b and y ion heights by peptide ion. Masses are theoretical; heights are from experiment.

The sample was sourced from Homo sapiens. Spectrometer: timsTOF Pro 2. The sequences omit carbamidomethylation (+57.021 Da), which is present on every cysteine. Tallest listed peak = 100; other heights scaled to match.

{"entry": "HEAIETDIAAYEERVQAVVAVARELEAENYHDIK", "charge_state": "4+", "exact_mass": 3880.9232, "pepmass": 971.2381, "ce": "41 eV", "MZ": [260.197, 267.109, 338.146, 512.283, 580.273, 796.347, 864.415, 980.468, 1098.550, 1183.603, 1472.654], "relInt": [47.3, 39.1, 44.4, 53.9, 69.2, 48.5, 52.7, 65.7, 100.0, 54.4, 53.9], "assignment": ["y2", "b2", "b3", "y4", "b5", "b7", "b15^2", "b9", "b20^2", "b22^2", "b13"]}

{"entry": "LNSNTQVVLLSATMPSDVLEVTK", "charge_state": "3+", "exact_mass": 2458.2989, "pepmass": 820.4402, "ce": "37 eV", "MZ": [248.160, 429.209, 476.271, 494.271, 530.257, 559.792, 589.356, 658.315, 688.424, 689.350, 757.384, 802.434, 856.452, 890.483, 901.503, 969.536, 987.536, 1082.620, 1118.576, 1169.652, 1219.624, 1240.690, 1290.661, 1341.737, 1377.693, 1472.778], "relInt": [39.5, 39.9, 26.3, 67.5, 24.6, 36.0, 57.9, 21.1, 28.5, 3.9, 40.4, 56.6, 62.3, 39.5, 42.1, 14.9, 100.0, 29.4, 37.3, 35.5, 28.1, 23.7, 30.7, 29.0, 9.2, 26.8], "assignment": ["y2", "b4", "y4", "y9^2", "b5", "y10^2", "y5", "b6", "y6", "y13^2", "b7", "y15^2", "b8", "y8", "y17^2", "b9", "y9", "b10", "y10", "b11", "y11", "b12", "y12", "b13", "y13", "b14"]}

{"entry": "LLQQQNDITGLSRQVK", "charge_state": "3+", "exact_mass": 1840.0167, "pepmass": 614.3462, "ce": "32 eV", "MZ": [355.234, 394.243, 444.767, 483.293, 558.822, 615.844, 617.373, 679.873, 730.457, 743.902, 787.478, 807.932, 840.421, 864.474, 888.526, 1001.610, 1116.637, 1358.739], "relInt": [34.1, 5.5, 28.1, 35.2, 35.7, 29.4, 13.1, 36.8, 30.5, 100.0, 29.2, 25.1, 14.7, 38.4, 13.4, 19.3, 12.8, 21.3], "assignment": ["b3", "y7^2", "y8^2", "b4", "y10^2", "y11^2", "y5", "y12^2", "y6", "y13^2", "y7", "y14^2", "b7", "y15^2", "y8", "y9", "y10", "y12"]}

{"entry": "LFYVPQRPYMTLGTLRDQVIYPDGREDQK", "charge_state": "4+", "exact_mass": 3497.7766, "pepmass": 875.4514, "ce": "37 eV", "MZ": [261.160, 366.685, 424.223, 472.725, 523.292, 554.257, 610.799, 732.363, 944.443, 1026.540, 1052.045, 1107.506, 1140.104, 1164.620, 1196.646, 1295.661, 1384.217], "relInt": [52.4, 64.0, 76.9, 83.7, 53.8, 98.6, 100.0, 56.4, 41.5, 50.3, 53.8, 55.1, 50.3, 83.7, 47.6, 21.1, 61.2], "assignment": ["b2", "y6^2", "b3", "y8^2", "b4", "y9^2", "y10^2", "y6", "y8", "b17^2", "y18^2", "y9", "b19^2", "b9", "b20^2", "b10", "b23^2"]}

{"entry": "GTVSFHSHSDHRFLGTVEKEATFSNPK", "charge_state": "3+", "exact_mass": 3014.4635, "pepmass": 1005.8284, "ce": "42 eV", "MZ": [716.336, 764.394, 804.887, 981.016, 1055.454, 1194.091], "relInt": [76.7, 28.1, 100.0, 82.5, 61.2, 53.4], "assignment": ["b7", "y7", "b14^2", "y17^2", "b10", "y21^2"]}

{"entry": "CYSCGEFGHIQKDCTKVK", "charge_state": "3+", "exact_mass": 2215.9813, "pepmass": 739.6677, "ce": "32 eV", "MZ": [324.101, 411.133, 560.313, 571.164, 628.185, 635.354, 750.381, 823.920, 903.935, 947.451, 986.411, 1006.535, 1256.678], "relInt": [60.4, 63.1, 100.0, 69.3, 35.7, 35.7, 54.7, 90.5, 51.4, 38.0, 50.3, 38.0, 15.6], "assignment": ["b2", "b3", "y9^2", "b4", "b5", "y5", "y6", "y14^2", "y15^2", "y16^2", "b16^2", "y8", "y10"]}

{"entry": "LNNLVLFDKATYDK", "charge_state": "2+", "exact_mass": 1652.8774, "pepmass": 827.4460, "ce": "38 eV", "MZ": [262.140, 342.177, 455.261, 526.251, 554.330, 597.288, 667.414, 725.383, 814.482, 840.410, 929.509, 987.478, 1100.562, 1229.689, 1507.779], "relInt": [68.6, 100.0, 38.5, 59.4, 28.0, 58.7, 37.1, 34.3, 25.2, 65.7, 14.0, 75.5, 42.0, 7.0, 27.3], "assignment": ["y2", "b3", "b4", "y4", "b5", "y5", "b6", "y6", "b7", "y7", "b8", "y8", "y9", "b11", "b13"]}

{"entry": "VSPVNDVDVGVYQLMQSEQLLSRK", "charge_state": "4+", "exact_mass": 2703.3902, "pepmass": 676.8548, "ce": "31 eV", "MZ": [390.246, 437.261, 480.777, 497.272, 503.330, 666.869, 711.367, 730.898, 812.430, 826.394, 861.964, 890.475, 925.463, 940.009, 960.547, 982.484, 997.522, 1081.552, 1088.606, 1219.646, 1332.730], "relInt": [35.3, 51.5, 62.1, 36.6, 40.8, 100.0, 44.3, 37.9, 34.0, 20.0, 38.7, 67.2, 29.4, 42.1, 33.6, 26.4, 31.5, 45.5, 22.1, 18.7, 20.0], "assignment": ["y3", "y7^2", "y8^2", "b5", "y4", "y11^2", "b7", "y12^2", "y13^2", "b8", "y14^2", "y15^2", "b9", "y16^2", "y8", "b10", "y17^2", "b11", "y9", "y10", "y11"]}

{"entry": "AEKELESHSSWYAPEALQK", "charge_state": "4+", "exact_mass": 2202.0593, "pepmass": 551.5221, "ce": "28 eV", "MZ": [286.158, 329.182, 343.198, 459.293, 549.757, 588.335, 642.796, 685.388, 724.328, 756.425, 759.847, 1098.506], "relInt": [5.0, 63.3, 72.8, 46.1, 100.0, 33.3, 60.0, 62.2, 65.6, 43.3, 80.6, 5.6], "assignment": ["b5^2", "b3", "y6^2", "y4", "b10^2", "y5", "b11^2", "y6", "b12^2", "y7", "b13^2", "b10"]}

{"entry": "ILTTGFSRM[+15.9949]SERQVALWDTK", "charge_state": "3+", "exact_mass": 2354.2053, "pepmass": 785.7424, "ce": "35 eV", "MZ": [227.175, 248.160, 549.267, 662.351, 666.849, 762.385, 818.417, 847.438, 903.980, 997.020, 1014.502, 1023.529, 1054.533, 1065.026, 1105.057, 1121.568, 1239.604], "relInt": [31.0, 54.0, 51.3, 27.8, 73.8, 65.2, 75.4, 44.4, 46.0, 38.5, 33.7, 73.2, 76.5, 100.0, 40.1, 37.4, 18.2], "assignment": ["b2", "y2", "y4", "y5", "y11^2", "b13^2", "y13^2", "b15^2", "b16^2", "b17^2", "y17^2", "b9", "b18^2", "y18^2", "b19^2", "y19^2", "b11"]}

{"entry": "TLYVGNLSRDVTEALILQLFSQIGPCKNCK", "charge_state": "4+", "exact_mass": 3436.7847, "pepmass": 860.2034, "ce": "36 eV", "MZ": [215.139, 378.202, 477.271, 560.293, 596.284, 609.828, 648.335, 660.351, 669.818, 724.873, 726.360, 760.391, 761.419, 790.390, 806.365, 816.933, 846.932, 848.451, 863.386, 873.475, 903.474, 960.016, 976.470, 995.534, 1050.589, 1060.056, 1110.579, 1167.639, 1191.561, 1218.648, 1338.629, 1579.772], "relInt": [70.3, 93.3, 64.3, 55.2, 55.2, 64.8, 46.7, 67.3, 50.9, 82.4, 78.2, 89.1, 37.6, 88.5, 68.5, 78.2, 100.0, 61.8, 30.3, 47.9, 50.3, 23.6, 82.4, 69.1, 57.6, 58.8, 33.3, 57.0, 70.3, 47.3, 40.0, 29.7], "assignment": ["b2", "b3", "b4", "b10^2", "y10^2", "b11^2", "b6", "b12^2", "y11^2", "b13^2", "y12^2", "b14^2", "b7", "y13^2", "y6", "b15^2", "y14^2", "b8", "y7", "b16^2", "y15^2", "y16^2", "y8", "y17^2", "b19^2", "y18^2", "y19^2", "b21^2", "y10", "b11", "y11", "y13"]}